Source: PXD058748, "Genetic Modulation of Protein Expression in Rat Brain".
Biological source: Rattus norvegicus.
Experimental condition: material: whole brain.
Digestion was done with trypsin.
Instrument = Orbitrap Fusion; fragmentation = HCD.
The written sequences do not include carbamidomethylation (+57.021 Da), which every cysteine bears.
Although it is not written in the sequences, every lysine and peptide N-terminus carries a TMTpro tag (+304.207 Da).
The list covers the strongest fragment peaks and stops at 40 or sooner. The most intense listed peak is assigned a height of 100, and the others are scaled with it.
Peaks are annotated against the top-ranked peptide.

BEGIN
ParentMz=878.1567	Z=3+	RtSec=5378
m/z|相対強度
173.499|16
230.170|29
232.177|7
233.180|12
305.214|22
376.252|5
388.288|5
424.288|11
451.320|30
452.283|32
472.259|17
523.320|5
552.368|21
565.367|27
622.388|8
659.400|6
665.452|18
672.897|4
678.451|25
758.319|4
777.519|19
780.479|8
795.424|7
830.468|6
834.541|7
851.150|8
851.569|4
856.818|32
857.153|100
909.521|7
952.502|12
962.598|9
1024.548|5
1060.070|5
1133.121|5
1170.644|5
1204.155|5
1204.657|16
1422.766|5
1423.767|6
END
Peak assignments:
| m/z | ion |
|---|---|
| 451.320 | y1 |
| 552.368 | y2 |
| 665.452 | y3 |
| 780.479 | y4 |
| 909.521 | y5 |
| 1024.548 | y6 |
| 1422.766 | y10 |
| 452.283 | b1 |
| 565.367 | b2 |
| 678.451 | b3 |
| 777.519 | b4 |
| 834.541 | b5 |
| 962.598 | b6 |
| 424.288 | a1 |
| 856.818 | parent-CH4SO(3+) |
| 305.214 | tag ion |
| 1423.767 | y10 iso1 |
Rank 1: FLLVGQTM[Oxidation]PTSLDEDLTK (confidence 90%)
Elemental formula: C105[13C]14H196N22[15N]4O37S | Calculated monoisotopic mass: 2631.4327 Da | Mass error: +5.9 ppm | Bonds covered: 13 of 17 | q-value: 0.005 | Source protein: ubiquitinyl hydrolase 1 (Usp24, A0A8I6A2B7) | Neutral mass: 2631.448 Da